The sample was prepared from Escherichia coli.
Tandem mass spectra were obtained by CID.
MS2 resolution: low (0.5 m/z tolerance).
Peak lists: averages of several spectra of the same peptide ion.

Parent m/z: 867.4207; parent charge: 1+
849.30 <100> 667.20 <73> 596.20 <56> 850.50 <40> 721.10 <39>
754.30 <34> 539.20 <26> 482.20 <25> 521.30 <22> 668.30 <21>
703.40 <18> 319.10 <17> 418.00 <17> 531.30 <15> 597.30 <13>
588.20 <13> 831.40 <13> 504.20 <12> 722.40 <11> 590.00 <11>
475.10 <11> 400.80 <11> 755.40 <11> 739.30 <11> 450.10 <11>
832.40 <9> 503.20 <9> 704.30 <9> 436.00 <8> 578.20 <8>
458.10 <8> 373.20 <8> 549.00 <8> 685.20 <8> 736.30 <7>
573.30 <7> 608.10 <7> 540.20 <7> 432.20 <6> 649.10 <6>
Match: ISAGGYGDK, probability 99%
Modified residues: none
Molecular formula: C37H58N10O14
Calculated monoisotopic mass: 866.4134 Da
Explained intensity: 59%
Bond coverage: 6 of 8
Species: Escherichia coli
Ions assigned:
  319.10 y3 +GDK
  482.20 y4 +Y
  539.20 y5 +G
  596.20 y6 +G
  667.20 y7 +A
  754.30 y8 +S
  531.30 b6-H2O
  588.20 b7-H2O
  521.30 a6 or y5-H2O
  578.20 y6-H2O or a7
  849.30 precursor-H2O
  540.20 y5 M+1
  597.30 y6 M+1
  668.30 y7 M+1
  755.40 y8 M+1